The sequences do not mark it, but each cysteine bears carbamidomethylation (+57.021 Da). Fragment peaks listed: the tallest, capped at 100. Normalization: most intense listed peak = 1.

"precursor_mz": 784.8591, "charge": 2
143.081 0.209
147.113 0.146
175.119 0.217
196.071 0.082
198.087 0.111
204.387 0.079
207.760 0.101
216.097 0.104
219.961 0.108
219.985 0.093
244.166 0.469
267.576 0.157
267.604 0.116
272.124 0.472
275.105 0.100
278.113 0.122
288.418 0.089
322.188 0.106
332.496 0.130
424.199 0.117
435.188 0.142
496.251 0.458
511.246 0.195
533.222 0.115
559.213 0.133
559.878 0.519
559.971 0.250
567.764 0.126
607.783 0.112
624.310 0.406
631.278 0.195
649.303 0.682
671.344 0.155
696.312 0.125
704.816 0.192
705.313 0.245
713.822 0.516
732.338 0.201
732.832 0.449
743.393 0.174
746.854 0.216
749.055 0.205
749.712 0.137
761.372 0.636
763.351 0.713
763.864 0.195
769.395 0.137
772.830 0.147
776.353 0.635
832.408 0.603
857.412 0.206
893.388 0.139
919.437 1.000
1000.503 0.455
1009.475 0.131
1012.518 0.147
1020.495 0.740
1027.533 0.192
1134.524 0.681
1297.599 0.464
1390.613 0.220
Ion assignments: 175.119 is y1 +R, 322.188 is y2 +F, 496.251 is y4 +SS, 624.310 is y5 +Q, 761.372 is y6 +H, 832.408 is y7 +A, 919.437 is y8 +S, 1020.495 is y9 +T, 1134.524 is y10 +N, 567.764 is y10(2+), 1297.599 is y11 +Y, 649.303 is y11(2+), 713.822 is y12(2+) +E, 143.081 is b1 +(+43.01)-V, 272.124 is b2 +E, 435.188 is b3 +Y, 704.816 is y12-H2O(2+), 705.313 is y12-NH3(2+), 776.353 is precursor-NH3(2+), 198.087 is internal NT-H2O, 216.097 is internal NT, 278.113 is internal YN
Candidates, best first:
1) (+43.01)-VEYNTSAHQSSFR [0.99]
Mods: carbamylation on the N-terminus; Formula: C66H97N21O24; Monoisotopic mass: 1567.7015 Da; Precursor mass error: +1.3 ppm; Explained intensity: 54%; Taxon: Homo sapiens; Precursor neutral mass: 1567.704 Da; Order not fixed by the main ion series: none

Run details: Sample origin: Homo sapiens. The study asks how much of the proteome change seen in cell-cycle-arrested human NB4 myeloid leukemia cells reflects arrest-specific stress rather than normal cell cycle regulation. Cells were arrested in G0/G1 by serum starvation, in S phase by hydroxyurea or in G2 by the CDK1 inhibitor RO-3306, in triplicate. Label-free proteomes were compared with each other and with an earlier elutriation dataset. Sample conditions: strain: NB4; material: cells; medium: RPMI-1640; method: label-free nanoLC-MS/MS, Q Exactive, Top10 HCD. Digest: trypsin. The peptide ions were fragmented by HCD.